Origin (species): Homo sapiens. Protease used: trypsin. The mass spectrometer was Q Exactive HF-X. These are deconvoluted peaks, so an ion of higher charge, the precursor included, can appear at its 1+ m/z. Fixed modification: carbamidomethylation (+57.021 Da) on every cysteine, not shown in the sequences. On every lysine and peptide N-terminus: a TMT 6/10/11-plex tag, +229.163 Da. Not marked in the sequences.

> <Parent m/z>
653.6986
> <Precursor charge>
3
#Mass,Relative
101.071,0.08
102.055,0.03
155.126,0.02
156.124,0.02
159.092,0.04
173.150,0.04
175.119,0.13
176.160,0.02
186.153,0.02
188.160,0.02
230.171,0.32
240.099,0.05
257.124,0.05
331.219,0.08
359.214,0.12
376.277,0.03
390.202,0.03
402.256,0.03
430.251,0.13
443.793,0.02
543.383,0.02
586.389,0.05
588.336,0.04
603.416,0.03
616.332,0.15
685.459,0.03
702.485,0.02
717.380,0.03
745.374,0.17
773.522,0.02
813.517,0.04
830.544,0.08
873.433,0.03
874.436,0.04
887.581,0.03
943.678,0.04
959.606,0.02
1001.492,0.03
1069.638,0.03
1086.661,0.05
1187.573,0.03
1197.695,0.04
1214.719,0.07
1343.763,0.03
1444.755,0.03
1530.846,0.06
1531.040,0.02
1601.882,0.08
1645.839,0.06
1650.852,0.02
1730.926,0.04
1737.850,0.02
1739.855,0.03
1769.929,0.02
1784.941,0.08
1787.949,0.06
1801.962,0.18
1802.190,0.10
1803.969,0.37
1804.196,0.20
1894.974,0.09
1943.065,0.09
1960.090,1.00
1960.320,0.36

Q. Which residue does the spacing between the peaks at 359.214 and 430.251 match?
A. Measured gap 71.037 versus residue mass 71.037: a match to alanine (A).

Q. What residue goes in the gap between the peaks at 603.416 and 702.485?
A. That is a gap of 99.069, so it matches valine (V) (residue mass 99.068).

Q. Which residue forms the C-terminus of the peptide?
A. Residue: arginine (R).

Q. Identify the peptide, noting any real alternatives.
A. EAWEQQQGAVAKR, probability 99%

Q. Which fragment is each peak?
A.
101.07: imm. Q
102.06: imm. E
159.09: imm. W
175.12: y1
230.17: tag ion
257.12: internal QGA
331.22: a1
359.21: b1
402.26: a2
430.25: b2
586.39: y3-NH3
588.34: a3
603.42: y3
616.33: b3
685.46: y4-NH3
702.49: y4
717.38: a4
745.37: b4
773.52: y5
813.52: y6-NH3
830.54: y6
873.43: b5
1001.49: b6
1069.64: y8-NH3
1086.66: y8
1197.70: y9-NH3
1214.72: y9
1343.76: y10

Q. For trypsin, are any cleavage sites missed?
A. 1, on the C-terminal side of K12.

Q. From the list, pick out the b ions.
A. b1, b2, b3, b4, b5 and b6.

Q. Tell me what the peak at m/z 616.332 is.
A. The ion b3 gives the peak at m/z 616.332; it corresponds to the first 3 residues (EAW), charge 1+.